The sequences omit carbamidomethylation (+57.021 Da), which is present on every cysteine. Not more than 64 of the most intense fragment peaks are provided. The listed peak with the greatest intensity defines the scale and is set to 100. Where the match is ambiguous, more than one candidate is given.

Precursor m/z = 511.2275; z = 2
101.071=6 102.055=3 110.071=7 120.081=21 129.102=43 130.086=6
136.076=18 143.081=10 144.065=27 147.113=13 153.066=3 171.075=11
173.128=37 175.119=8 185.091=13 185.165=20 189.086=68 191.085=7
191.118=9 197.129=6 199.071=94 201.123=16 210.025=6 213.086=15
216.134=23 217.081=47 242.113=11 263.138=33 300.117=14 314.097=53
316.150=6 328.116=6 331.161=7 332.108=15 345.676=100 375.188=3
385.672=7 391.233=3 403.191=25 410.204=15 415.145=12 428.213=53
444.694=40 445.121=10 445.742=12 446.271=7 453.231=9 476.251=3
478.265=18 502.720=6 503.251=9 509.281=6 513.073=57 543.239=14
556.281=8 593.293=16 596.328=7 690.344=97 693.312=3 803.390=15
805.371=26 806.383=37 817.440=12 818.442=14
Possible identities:
* DTDPDSKPF, probability 0.99
Modifications: none
Monoisotopic mass: 1020.4400 Da
Precursor error: +0.4 ppm
Intensity explained: 57%
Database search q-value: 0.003
Peptide ends: one end was not made by the enzyme
Explained peaks: 120.081 = F immonium, 185.091 = int. DP-CO, 189.086 = a(2), 199.071 = b(2)-H2O, 213.086 = int. DP, 216.134 = int. SK, 217.081 = b(2), 263.138 = y(2), 300.117 = int. PDS, 314.097 = b(3)-H2O, 328.116 = int. DPD, 331.161 = int. DSK, 332.108 = b(3), 345.676 = y(6)++, 391.233 = y(3), 403.191 = y(7)++, 415.145 = int. DPDS, 428.213 = int. PDSK, 478.265 = y(4), 593.293 = y(5), 690.344 = y(6), 805.371 = y(7)

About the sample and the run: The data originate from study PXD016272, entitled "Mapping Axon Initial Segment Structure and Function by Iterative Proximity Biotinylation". Species of origin: Rattus norvegicus. Sample details: strain: Sprague-Dawley; material: primary hippocampal neurons; extract: streptavidin pull-down of biotinylated proteins. The enzyme used for digestion was trypsin. Fragmented using HCD.